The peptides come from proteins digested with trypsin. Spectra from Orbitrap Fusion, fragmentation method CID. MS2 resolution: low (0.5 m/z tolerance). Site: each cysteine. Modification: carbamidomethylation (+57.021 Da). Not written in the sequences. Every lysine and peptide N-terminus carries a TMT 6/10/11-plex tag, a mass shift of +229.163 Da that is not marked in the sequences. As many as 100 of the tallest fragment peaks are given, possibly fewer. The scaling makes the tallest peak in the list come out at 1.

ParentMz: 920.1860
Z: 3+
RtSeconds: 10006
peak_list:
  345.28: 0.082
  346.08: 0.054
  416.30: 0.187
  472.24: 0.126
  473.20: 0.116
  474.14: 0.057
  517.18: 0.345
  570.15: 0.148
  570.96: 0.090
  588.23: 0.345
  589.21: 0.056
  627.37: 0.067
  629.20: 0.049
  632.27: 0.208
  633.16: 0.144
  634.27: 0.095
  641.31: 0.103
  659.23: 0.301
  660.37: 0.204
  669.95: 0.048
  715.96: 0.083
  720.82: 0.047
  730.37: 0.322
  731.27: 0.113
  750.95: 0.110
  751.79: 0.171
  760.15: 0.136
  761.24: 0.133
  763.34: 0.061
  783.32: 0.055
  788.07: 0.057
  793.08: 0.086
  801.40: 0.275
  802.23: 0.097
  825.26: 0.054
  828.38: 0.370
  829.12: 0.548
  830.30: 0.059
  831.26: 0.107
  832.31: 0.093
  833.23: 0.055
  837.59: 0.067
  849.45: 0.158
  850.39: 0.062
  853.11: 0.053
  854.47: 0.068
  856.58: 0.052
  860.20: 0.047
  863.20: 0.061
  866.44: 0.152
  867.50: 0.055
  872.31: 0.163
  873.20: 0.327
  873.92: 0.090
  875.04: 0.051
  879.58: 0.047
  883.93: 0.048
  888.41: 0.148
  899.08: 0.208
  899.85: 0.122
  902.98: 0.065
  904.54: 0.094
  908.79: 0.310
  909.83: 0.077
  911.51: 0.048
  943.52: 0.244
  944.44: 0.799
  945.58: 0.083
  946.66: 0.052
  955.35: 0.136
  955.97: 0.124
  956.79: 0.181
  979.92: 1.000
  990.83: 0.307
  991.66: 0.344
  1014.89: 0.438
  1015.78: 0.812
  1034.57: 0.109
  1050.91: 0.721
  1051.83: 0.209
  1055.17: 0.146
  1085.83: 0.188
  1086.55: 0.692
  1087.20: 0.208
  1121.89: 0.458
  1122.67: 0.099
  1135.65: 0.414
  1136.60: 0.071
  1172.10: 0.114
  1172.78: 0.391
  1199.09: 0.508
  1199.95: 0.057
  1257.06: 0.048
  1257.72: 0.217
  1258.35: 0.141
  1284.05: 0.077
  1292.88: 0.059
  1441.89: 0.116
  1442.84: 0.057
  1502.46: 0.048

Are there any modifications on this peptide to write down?
No, none to report.

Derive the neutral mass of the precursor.
2757.536 Da, where the mass equals 3 times (m/z − 1.00728).

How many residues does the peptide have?
Number of residues: 29.

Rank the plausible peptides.
NLLGPAAPAPAEVATAAAAAAAAATAVAR
Reliability: 0.99

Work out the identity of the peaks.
{"y(3)+": 345.28, "y(4)+": 416.30, "y(11)++": 472.24, "y(5)+": 517.18, "y(6)+": 588.23, "y(6)+ isotope": 589.21, "b(4)+": 627.37, "y(15)++": 629.20, "y(7)-H2O+": 641.31, "y(7)+": 659.23, "y(8)+": 730.37, "y(8)+ isotope": 731.27, "b(14)++": 751.79, "y(9)-H2O+": 783.32, "b(15)-H2O++": 793.08, "y(9)+": 801.40, "y(9)+ isotope": 802.23, "b(16)-H2O++": 828.38, "b(16)++": 837.59, "b(7)-NH3+": 849.45, "b(7)-NH3+ isotope": 850.39, "y(20)++": 863.20, "b(7)+": 866.44, "b(7)+ isotope": 867.50, "y(10)+": 872.31, "b(17)++": 873.20, "b(18)++": 908.79, "y(11)+": 943.52, "b(19)++": 944.44, "b(20)++": 979.92, "b(21)++": 1014.89, "b(9)+": 1034.57, "b(22)++": 1050.91, "b(23)++": 1086.55, "b(24)++": 1121.89, "b(25)++": 1172.10, "b(27)++": 1257.06, "y(15)+": 1257.72, "b(28)++": 1292.88}

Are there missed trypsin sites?
The peptide contains none.